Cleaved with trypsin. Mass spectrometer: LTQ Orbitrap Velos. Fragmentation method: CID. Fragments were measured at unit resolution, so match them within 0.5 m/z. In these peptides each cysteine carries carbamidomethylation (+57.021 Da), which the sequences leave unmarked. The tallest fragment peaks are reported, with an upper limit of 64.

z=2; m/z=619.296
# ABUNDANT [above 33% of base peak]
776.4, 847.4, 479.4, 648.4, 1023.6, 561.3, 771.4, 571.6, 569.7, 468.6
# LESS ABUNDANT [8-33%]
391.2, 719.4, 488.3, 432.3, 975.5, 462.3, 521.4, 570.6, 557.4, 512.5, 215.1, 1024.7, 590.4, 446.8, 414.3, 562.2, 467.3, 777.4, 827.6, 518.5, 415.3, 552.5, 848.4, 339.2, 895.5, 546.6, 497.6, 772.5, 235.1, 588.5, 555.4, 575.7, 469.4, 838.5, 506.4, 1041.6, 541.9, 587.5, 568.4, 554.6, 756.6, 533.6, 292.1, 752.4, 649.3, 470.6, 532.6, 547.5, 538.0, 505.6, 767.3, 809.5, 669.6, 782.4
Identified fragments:
432.3: y4
561.3: y5
648.4: y6
719.4: y7
776.4: y8
847.4: y9
975.5: y10
488.3: y10²⁺
569.7: y11²⁺
391.2: b3
462.3: b4
590.4: b6
414.3: y4-H2O
235.1: a2
562.2: y5 isotope
649.3: y6 isotope
777.4: y8 isotope
848.4: y9 isotope
Sequence: VYQAGASEGAER (almost certain, 99%)
Chemical formula: C51H80N16O20; Monoisotopic mass: 1236.5735 Da; Bond coverage: 8 of 11; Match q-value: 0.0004; Precursor neutral mass: 1236.577 Da; Stretches of unproven order: G9-R12